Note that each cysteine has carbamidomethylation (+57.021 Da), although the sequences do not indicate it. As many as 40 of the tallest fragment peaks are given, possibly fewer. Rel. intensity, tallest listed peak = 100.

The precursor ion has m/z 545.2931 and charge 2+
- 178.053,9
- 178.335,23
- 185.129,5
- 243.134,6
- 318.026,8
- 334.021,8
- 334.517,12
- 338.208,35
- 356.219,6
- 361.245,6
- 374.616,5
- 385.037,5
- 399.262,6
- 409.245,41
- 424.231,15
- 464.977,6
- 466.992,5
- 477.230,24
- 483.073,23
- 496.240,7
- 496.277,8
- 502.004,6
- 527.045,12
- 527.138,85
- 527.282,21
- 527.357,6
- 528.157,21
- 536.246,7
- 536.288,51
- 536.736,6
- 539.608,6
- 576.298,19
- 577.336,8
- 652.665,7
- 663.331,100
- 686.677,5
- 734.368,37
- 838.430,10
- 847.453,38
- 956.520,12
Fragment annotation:
* 477.23 = y4
* 576.30 = y5
* 663.33 = y6
* 734.37 = y7
* 847.45 = y8
* 424.23 = y8^2+
* 243.13 = b2
* 356.22 = b3
* 338.21 = b3-H2O
* 409.25 = b4-H2O
* 496.28 = b5-H2O
* 838.43 = b8-H2O
* 536.29 = p-H2O^2+
* 185.13 = internal-LA
Assignment: EILASVNESK (very high)
PTMs: none | Calculated mass: 1088.5714 Da | Mass error: +0.3 ppm | Intensity explained: 55% | Backbone bonds with an ion: 5 of 9 | Measured neutral mass: 1088.572 Da | Order not shown by the fragments: E1-I2, N7-K10

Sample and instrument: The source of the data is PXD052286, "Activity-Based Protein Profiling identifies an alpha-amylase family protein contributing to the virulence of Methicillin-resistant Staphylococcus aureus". Sample organism: Staphylococcus aureus. Sample details: strain: USA300 JE2; material: cells; medium: tryptic soy agar with 100 mM MgCl2; time: 24 h growth; extract: streptavidin enrichment of probe-labelled proteins. Proteolytic enzyme: trypsin. Setup: LTQ Orbitrap, CID.